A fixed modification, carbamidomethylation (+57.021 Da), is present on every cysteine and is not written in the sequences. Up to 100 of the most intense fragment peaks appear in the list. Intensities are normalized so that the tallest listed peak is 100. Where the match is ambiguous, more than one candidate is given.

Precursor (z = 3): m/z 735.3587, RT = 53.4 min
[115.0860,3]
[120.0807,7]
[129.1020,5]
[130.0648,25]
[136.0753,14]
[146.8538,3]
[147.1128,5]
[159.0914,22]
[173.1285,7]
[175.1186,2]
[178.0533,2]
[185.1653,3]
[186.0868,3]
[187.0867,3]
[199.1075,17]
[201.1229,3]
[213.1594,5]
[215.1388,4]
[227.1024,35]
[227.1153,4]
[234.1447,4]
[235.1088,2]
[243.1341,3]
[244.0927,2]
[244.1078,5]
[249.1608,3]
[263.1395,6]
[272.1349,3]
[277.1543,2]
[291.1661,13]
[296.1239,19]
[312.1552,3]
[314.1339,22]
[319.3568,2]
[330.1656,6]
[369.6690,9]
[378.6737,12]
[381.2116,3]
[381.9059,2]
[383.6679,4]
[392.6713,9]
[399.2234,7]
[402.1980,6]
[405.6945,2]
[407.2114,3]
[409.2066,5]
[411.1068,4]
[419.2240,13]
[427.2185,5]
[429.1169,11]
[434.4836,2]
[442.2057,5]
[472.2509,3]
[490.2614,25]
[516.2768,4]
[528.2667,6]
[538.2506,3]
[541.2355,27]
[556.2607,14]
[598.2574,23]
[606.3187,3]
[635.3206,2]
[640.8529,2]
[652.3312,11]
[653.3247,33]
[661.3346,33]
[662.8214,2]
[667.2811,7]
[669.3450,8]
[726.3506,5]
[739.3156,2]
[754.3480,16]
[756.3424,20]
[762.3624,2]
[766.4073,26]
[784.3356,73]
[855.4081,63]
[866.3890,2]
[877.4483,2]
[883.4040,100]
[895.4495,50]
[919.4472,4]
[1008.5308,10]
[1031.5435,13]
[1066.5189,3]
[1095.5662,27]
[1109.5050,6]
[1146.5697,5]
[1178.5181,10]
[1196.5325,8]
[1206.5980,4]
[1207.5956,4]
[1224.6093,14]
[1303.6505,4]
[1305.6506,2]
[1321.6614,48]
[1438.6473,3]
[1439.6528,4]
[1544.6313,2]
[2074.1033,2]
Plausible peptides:
- RDGPDGWVPESIEIYAQGSK (0.99)
Mods: none; Chemical formula: C97H146N26O33; Share of listed intensity explained: 80%; Backbone bonds with an ion: 16 of 19; Neutral mass: 2203.054 Da
Fragment matches:
* 147.1128 = y1+
* 234.1447 = y2+
* 291.1661 = y3+
* 419.2240 = y4+
* 490.2614 = y5+
* 653.3247 = y6+
* 766.4073 = y7+
* 895.4495 = y8+
* 1008.5308 = y9+
* 1095.5662 = y10+
* 1224.6093 = y11+
* 1321.6614 = y12+
* 661.3346 = y12++
* 272.1349 = b2+
* 541.2355 = b5+
* 598.2574 = b6+
* 784.3356 = b7+
* 392.6713 = b7++
* 883.4040 = b8+
* 442.2057 = b8++
* 1109.5050 = b10+
* 1196.5325 = b11+
* 1438.6473 = b13+
* 129.1020 = y1-H2O+
* 402.1980 = y4-NH3+
* 472.2509 = y5-H2O+
* 877.4483 = y8-H2O+
* 1206.5980 = y11-H2O+
* 1303.6505 = y12-H2O+
* 652.3312 = y12-H2O++
* 383.6679 = b7-H2O++
* 1178.5181 = b11-H2O+
* 756.3424 = a7+
* 855.4081 = a8+
* 173.1285 = int(SI-CO)
* 186.0868 = int(QG)
* 199.1075 = int(PE-CO)
* 201.1229 = int(SI)
* 215.1388 = int(IE-CO)
* 227.1024 = int(PE)
* 235.1088 = int(YA)
* 243.1341 = int(IE)
* 244.1078 = int(GW)
* 249.1608 = int(IY-CO)
* 277.1543 = int(IY)
* 296.1239 = int(PES-H2O)
* 312.1552 = int(ESI-H2O)
* 314.1339 = int(PES)
* 330.1656 = int(ESI)
* 427.2185 = int(PESI)
* 556.2607 = int(PESIE)
* 669.3450 = int(PESIEI)
* 136.0753 = imm(Y)
* 159.0914 = imm(W)
* 1207.5956 = y11-H2O+ 13C
* 1439.6528 = b13+ 13C

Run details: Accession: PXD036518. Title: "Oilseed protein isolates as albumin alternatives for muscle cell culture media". The proteins were cleaved with trypsin. Fragment spectra were generated by HCD and measured on Orbitrap Exploris 480.